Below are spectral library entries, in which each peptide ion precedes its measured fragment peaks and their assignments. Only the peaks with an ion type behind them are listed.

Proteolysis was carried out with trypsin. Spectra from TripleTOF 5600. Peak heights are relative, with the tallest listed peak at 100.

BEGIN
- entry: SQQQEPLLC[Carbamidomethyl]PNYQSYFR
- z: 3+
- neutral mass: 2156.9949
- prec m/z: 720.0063
133.042 <18> (Imm-C(cam))
216.098 <16> (b2)
322.192 <19> (y2)
344.157 <21> (b3)
472.219 <17> (b4)
572.284 <43> (y4)
601.259 <66> (b5)
617.773 <75> (y9++)
700.349 <39> (y5)
793.381 <21> (b7-H2O)
811.404 <74> (b7)
863.406 <52> (y6)
907.448 <21> (b8-NH3)
924.483 <67> (b8)
977.445 <26> (y7)
1057.484 <19> (y8-NH3)
1074.496 <100> (y8)
1084.518 <43> (b9)
1217.526 <19> (y9-NH3)
1234.521 <53> (y9)
1458.667 <16> (b12)
1557.750 <52> (y12)
END
Confidence: 99%